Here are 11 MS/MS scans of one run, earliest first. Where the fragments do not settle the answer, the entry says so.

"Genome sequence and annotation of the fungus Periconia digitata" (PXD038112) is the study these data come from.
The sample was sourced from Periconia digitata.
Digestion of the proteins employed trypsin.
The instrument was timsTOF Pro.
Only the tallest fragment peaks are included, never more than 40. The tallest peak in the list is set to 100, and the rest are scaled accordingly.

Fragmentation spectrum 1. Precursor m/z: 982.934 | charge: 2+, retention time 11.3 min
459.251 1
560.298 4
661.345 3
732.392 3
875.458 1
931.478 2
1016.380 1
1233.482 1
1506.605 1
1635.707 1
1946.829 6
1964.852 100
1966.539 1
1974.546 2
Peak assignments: 459.251 (y5); 560.298 (y6); 661.345 (y7); 931.478 (y11); 1233.482 (b14); 1506.605 (b17); 1016.380 (b11-H2O); 1964.852 (precursor)
Top hit: SDGAEAETSGEGAAATTPAGSK
Estimated confidence: 60%
Alternatives: none

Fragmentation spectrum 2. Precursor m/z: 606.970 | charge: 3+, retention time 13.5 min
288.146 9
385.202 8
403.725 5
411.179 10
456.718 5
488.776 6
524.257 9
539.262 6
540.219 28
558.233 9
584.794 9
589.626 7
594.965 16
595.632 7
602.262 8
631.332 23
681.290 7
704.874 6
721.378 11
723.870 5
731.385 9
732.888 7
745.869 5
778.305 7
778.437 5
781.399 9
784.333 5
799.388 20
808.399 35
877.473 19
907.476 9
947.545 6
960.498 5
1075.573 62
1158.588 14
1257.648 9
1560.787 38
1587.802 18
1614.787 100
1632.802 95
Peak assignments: 385.202 (y4); 907.476 (y9); 631.332 (y12++); 731.385 (y14++); 1560.787 (y15); 558.233 (b5); 784.333 (b7); 456.718 (b8++); 1632.802 (b15); 411.179 (b4-H2O); 540.219 (b5-H2O); 1614.787 (b15-H2O); 808.399 (b15-NH3++)
Top hit: EEVAEPEKPKEPAPTPA
Estimated confidence: 75%
Alternatives: none

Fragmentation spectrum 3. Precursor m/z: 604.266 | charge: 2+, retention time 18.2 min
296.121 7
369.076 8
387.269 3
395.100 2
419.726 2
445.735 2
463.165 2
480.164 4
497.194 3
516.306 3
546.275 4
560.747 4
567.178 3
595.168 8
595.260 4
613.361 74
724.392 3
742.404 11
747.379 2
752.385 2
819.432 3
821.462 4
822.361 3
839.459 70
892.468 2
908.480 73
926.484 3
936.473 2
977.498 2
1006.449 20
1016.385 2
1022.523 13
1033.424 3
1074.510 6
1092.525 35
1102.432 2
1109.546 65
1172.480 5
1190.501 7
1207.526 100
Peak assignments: 387.269 (y3); 516.306 (y4); 613.361 (y5); 742.404 (y6); 839.459 (y7); 1006.449 (y8); 560.747 (y9++); 369.076 (b3); 595.168 (b5); 1033.424 (b9); 724.392 (y6-H2O); 821.462 (y7-H2O); 908.480 (y8-H3PO4); 1022.523 (y9-H3PO4); 497.194 (b5-H3PO4); 822.361 (b8-H3PO4); 1016.385 (b9-NH3); 567.178 (a5); 595.260 (precursor-H2O++); 1207.526 (precursor)
Top hit: SNS[+79.9663]PEPEVIR
Estimated confidence: 98%
Alternatives: none

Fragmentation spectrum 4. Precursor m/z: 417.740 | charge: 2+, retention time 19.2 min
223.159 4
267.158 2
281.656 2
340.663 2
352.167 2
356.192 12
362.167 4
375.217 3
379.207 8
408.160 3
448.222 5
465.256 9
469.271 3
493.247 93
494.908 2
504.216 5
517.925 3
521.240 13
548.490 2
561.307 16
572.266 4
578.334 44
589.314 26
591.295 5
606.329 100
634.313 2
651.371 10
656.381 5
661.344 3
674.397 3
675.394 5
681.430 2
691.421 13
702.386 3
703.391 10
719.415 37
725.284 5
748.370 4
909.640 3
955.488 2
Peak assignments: 379.207 (b3); 493.247 (b4); 606.329 (b5); 719.415 (b6); 589.314 (b5-NH3); 702.386 (b6-NH3); 223.159 (a2); 465.256 (a4); 691.421 (a6); 356.192 (int LQN)
Top hit: HLQNILP
Estimated confidence: 75%
Alternatives: none

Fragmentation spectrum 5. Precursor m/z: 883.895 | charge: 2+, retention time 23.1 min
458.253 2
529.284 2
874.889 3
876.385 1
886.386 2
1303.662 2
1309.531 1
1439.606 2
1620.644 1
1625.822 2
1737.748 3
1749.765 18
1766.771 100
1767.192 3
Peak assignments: 458.253 (y4); 1439.606 (y16); 1309.531 (b15); 1620.644 (b18); 874.889 (precursor-H2O++); 1766.771 (precursor)
Top hit: IVDGGSLSGDAAAAAPVDK + an iron(III) ion in place of three protons (+52.911 Da) (site open)
Estimated confidence: 40%
Alternatives: none

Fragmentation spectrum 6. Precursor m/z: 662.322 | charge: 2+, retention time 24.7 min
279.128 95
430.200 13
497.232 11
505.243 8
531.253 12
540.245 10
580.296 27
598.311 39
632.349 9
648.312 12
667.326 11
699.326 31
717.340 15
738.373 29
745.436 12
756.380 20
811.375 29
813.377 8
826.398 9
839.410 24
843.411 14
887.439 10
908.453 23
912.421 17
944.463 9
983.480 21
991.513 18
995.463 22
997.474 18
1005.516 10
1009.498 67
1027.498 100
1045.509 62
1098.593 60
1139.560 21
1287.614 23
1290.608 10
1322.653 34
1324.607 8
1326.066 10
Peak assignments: 279.128 (y2); 995.463 (y10); 598.311 (b7); 756.380 (b9); 843.411 (b10); 944.463 (b11); 1045.509 (b12); 580.296 (b7-H2O); 667.326 (b8-H2O); 738.373 (b9-H2O); 1027.498 (b12-H2O)
Top hit: GLGTPTASASTTPY
Estimated confidence: 90%
Alternatives: none
Cleavage: one end was not made by the enzyme

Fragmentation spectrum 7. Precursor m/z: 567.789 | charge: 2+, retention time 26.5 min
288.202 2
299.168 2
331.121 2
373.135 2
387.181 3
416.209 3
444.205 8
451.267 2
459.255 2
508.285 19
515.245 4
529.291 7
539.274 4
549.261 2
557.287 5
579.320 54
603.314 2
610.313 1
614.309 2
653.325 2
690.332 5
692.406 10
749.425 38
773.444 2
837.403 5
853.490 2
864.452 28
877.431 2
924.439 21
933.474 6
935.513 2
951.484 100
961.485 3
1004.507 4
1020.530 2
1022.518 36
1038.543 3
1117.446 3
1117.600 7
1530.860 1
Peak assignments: 288.202 (y2); 690.332 (y6); 837.403 (y7); 924.439 (y8); 603.314 (b6); 515.245 (y4-NH3)
Top hit: PISFSAEDIR
Estimated confidence: 80%
Alternatives: none

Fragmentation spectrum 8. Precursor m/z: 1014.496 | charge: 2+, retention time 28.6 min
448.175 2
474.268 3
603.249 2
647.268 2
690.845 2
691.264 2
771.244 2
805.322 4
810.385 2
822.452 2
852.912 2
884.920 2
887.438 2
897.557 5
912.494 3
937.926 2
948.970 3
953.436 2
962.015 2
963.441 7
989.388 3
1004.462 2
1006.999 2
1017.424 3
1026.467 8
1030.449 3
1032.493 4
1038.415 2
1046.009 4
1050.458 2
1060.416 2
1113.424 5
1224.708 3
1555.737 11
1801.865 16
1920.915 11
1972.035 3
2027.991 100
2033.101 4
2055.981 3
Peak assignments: 897.557 (y9); 448.175 (b4); 691.264 (b6); 805.322 (b7); 989.388 (b9); 1060.416 (b10); 1555.737 (b15); 2027.991 (precursor)
Top hit: GFQDENNPSAAPTLLAPSAK
Estimated confidence: 60%
Alternatives: none

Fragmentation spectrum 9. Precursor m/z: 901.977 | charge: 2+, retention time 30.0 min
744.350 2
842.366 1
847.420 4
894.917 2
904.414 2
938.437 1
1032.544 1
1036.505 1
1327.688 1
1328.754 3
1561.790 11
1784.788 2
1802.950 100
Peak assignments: 1036.505 (y9); 1561.790 (y14); 1327.688 (b12-NH3)
Top hit: LKPLDTVVAYDEGNLR
Estimated confidence: 60%
Alternatives: none

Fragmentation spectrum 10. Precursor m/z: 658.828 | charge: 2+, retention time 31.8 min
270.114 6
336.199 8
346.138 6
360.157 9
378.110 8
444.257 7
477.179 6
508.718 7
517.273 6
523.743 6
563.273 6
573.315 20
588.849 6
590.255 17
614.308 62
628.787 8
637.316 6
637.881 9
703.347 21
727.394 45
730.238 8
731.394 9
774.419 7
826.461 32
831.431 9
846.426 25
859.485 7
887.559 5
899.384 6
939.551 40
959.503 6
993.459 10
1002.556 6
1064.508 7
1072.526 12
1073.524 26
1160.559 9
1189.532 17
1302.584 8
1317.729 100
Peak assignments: 614.308 (y6); 727.394 (y7); 826.461 (y8); 1072.526 (y10); 360.157 (b3); 703.347 (b6); 346.138 (int DMV); 378.110 (int MDM); 477.179 (int MDMV)
Top hit: IMDMVLPTPGDK
Estimated confidence: 90%
Alternatives: none
Cleavage: one end was not made by the enzyme

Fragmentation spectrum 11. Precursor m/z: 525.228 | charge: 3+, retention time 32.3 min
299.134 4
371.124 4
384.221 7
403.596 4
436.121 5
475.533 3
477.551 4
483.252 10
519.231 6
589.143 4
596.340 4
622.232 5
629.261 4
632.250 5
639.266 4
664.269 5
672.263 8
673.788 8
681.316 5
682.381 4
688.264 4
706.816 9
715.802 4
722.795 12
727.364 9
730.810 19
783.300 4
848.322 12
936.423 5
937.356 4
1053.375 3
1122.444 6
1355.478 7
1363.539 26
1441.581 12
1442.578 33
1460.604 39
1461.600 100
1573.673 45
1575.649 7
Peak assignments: nothing assigned
Top hit: unidentified